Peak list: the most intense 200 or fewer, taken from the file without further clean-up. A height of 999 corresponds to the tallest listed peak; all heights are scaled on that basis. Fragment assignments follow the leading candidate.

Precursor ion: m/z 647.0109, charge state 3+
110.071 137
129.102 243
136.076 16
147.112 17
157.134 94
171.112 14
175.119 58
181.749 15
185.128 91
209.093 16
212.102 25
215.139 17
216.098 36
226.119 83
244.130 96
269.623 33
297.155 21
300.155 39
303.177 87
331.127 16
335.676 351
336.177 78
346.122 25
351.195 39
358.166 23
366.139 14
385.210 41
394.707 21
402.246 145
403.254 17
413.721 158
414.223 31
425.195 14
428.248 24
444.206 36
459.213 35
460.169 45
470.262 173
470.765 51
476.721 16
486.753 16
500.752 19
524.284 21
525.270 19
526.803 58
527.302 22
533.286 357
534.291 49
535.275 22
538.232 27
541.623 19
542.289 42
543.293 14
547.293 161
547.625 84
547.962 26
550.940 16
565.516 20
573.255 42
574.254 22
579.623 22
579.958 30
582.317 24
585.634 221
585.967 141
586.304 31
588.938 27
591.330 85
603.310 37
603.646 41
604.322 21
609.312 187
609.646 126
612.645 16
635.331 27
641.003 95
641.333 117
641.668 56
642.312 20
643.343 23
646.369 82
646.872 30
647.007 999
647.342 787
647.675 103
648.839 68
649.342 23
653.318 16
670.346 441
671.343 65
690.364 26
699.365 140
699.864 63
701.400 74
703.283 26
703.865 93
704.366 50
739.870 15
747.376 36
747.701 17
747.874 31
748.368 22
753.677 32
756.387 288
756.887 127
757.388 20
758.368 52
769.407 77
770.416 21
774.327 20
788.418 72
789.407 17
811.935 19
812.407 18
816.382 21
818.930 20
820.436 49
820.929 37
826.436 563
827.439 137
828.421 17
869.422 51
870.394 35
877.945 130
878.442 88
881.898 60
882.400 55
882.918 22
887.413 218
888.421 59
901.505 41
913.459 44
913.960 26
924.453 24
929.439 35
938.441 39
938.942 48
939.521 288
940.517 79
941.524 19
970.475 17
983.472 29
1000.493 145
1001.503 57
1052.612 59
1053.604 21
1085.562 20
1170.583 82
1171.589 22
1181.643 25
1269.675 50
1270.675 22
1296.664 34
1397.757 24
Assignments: Imm-H 110.071 | a2 157.134 | int(LG) 171.112 | y1 175.119 | b2 185.128 | int(NT) 216.098 | int(DK) 244.130 | b3 300.155 | y3 303.177 | int(NTD) 331.127 | y6^2 335.676 | y6^2 isotope 336.177 | int(TDE) 346.122 | y7^2 385.210 | y4 402.246 | y8^2 413.721 | y8^2 isotope 414.223 | int(GVHM) 425.195 | b4 428.248 | b8^2 444.206 | int(NTDE) 460.169 | y9^2 470.262 | y9^2 isotope 470.765 | b9^2 500.752 | b5-H2O 524.284 | b5-NH3 525.270 | y10^2 526.803 | y10^2 isotope 527.302 | y5 533.286 | y5 isotope 534.291 | b5 542.289 | b5 isotope 543.293 | y15^3 547.293 | y15^3 isotope 547.625 | y15^3 2nd isotope 547.962 | y11-H2O^2 582.317 | y16^3 585.634 | y16^3 isotope 585.967 | y16^3 2nd isotope 586.304 | y11^2 591.330 | y17^3 609.312 | y17^3 isotope 609.646 | b12^2 635.331 | precursor-H2O^3 641.003 | precursor-H2O^3 isotope 641.333 | precursor-H2O^3 2nd isotope 641.668 | b6 643.343 | precursor^3 647.007 | precursor^3 isotope 647.342 | precursor^3 2nd isotope 647.675 | y12^2 648.839 | y12^2 isotope 649.342 | y6-NH3 653.318 | y6 670.346 | y6 isotope 671.343 | y13-H2O^2 690.364 | y13^2 699.365 | y13^2 isotope 699.864 | b13^2 703.865 | b13^2 isotope 704.366 | y14-H2O^2 747.376 | y14-H2O^2 isotope 747.874 | y14^2 756.387 | y14^2 isotope 756.887 | y14^2 2nd isotope 757.388 | b7 758.368 | y7 769.407 | y7 isotope 770.416 | b15^2 818.930 | y15^2 820.436 | y8 826.436 | y8 isotope 827.439 | y16-NH3^2 869.422 | b8-NH3 870.394 | y16^2 877.945 | y16^2 isotope 878.442 | b8 887.413 | b8 isotope 888.421 | y17^2 913.459 | y17^2 isotope 913.960 | y9 939.521 | y9 isotope 940.517 | y9 2nd isotope 941.524 | b9-NH3 983.472 | b9 1000.493 | b9 isotope 1001.503 | y10 1052.612 | b11 1170.583 | b11 isotope 1171.589 | y11 1181.643 | b12 1269.675 | b12 isotope 1270.675 | y12 1296.664
Potential peptides:
1. LADKNTDEILGVHMVGAR, confident, 99%
Modified residues: none
Formula: C82H139N25O27S
Calculated mass: 1937.9993 Da
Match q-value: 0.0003
Source protein: Dihydrolipoyl dehydrogenase (Celly_3023, F0RCV8)
Species: Cellulophaga lytica
Cleavage: one end was not made by the enzyme
Order not shown by the fragments: G16-A17

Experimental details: Organisms in this study: Cellulophaga lytica and Pseudosulfitobacter pseudonitzschiae. Experimental condition: material: cells from agar colonies; medium: RMAR agar (1.2% agar). The proteins were cleaved with trypsin. The measurements used Orbitrap Exploris 480 as the mass spectrometer and HCD for fragmentation.